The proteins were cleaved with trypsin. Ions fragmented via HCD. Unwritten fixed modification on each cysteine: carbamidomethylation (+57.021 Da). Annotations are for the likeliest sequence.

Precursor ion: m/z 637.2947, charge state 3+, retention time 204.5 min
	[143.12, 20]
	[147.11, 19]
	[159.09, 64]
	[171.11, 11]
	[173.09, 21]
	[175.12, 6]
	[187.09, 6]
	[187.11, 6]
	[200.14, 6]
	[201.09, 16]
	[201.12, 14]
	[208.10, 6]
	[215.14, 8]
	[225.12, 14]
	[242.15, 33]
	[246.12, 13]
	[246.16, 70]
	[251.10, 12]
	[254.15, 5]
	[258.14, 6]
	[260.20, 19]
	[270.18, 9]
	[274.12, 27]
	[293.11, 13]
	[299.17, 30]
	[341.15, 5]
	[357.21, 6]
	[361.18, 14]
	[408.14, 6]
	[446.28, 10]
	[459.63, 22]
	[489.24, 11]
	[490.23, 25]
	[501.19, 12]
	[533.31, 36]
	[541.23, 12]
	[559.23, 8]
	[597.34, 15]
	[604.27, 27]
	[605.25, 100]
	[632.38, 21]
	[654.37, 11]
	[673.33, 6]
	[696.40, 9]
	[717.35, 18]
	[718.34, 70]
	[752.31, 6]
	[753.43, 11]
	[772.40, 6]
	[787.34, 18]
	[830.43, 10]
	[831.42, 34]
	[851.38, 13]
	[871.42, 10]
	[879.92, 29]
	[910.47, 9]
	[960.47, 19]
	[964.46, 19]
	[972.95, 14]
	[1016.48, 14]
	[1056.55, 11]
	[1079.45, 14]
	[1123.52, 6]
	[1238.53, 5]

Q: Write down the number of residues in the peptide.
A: The peptide has 17 residues.

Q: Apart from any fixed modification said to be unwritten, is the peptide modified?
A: Yes, the following: deamidation on Q14.

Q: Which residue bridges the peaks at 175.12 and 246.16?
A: Here the gap is 71.04, a match for alanine (A) with its residue mass of 71.04.

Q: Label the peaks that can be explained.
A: y1 (175.12) | y2 (246.16) | y3 (361.18) | y4 (490.23) | y5 (605.25) | y6 (718.34) | y7 (831.42) | y8 (960.47) | y9 (1123.52) | b2 (201.09) | b6 (559.23) | b8 (787.34) | b10 (1079.45) | y12-NH3 2+ (717.35) | b6-H2O (541.23) | a2 (173.09) | int GSVI (357.21) | int DYE (408.14)

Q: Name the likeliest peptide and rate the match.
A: AEDGSVIDYELIDQ[Deamidated]DAR
Match confidence: 99%

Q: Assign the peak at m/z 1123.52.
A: The ion y9 accounts for m/z 1123.52: the last 9 residues (YELIDQDAR), charge 1+.

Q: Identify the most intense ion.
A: The signal at m/z 605.25 corresponds to y5, namely the last 5 residues (DQDAR), charge 1+.

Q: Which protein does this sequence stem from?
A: Annexin A2 (ANXA2, P07355), residues 180 to 196.